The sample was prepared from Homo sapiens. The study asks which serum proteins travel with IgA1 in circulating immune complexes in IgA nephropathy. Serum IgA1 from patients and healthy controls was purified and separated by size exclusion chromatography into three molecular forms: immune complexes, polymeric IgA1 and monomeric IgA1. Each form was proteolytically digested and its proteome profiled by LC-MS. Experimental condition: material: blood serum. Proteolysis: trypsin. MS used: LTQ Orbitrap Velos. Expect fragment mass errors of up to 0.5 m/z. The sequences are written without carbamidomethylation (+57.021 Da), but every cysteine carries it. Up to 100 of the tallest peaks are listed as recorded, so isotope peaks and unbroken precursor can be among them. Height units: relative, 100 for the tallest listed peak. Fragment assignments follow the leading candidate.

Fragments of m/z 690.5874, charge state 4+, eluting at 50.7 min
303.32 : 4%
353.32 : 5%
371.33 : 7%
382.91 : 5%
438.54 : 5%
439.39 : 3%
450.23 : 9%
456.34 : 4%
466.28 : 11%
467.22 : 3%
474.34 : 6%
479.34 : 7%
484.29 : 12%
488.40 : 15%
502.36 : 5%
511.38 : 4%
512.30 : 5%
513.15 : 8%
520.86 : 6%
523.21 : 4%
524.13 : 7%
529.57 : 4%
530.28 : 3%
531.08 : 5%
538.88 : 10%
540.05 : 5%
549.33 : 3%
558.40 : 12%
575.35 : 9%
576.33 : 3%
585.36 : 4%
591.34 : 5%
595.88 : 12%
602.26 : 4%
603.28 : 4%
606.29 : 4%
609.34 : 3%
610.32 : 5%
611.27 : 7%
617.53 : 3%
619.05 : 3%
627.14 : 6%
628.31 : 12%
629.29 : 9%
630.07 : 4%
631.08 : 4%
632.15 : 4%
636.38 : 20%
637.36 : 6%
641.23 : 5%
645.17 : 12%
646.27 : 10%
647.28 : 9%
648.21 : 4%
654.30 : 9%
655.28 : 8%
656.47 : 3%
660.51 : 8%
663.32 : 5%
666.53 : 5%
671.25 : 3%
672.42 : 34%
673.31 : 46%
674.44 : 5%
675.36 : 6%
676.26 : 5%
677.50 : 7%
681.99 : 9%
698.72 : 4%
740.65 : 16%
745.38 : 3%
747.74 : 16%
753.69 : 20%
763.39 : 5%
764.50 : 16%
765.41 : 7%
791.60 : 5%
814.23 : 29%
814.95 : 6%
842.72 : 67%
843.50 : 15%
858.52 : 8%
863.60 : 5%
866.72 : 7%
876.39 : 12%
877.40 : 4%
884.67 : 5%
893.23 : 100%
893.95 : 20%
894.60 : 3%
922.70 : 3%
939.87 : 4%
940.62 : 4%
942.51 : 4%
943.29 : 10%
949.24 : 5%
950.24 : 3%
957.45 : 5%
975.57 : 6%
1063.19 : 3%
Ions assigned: 303.32 y2 +QR; 450.23 y3 +M(ox); 636.38 y4 +W; 764.50 y5 +Q; 863.60 y6 +V; 740.65 y12^2+; 814.23 y13^2+ +F; 842.72 y14^2+ +G; 893.23 y15^2+ +T; 502.36 b5; 603.28 b6 +T; 763.39 b7 +C; 876.39 b8 +L; 975.57 b9 +V; 484.29 b5-18; 575.35 a6; 637.36 y4 iso1; 765.41 y5 iso1; 877.40 b8 iso1
Likeliest peptide: ESATITCLVTGFSPADVFVQWM(ox)QR
Reliability: 99%
Molecular formula: C122H187N31O38S2 | Calculated mass: 2758.3095 Da | Backbone bonds with an ion: 13 of 23 | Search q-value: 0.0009 | Neutral mass: 2758.320 Da | Residues whose order the peaks leave open: E1-I5, S13-F18, Q23-R24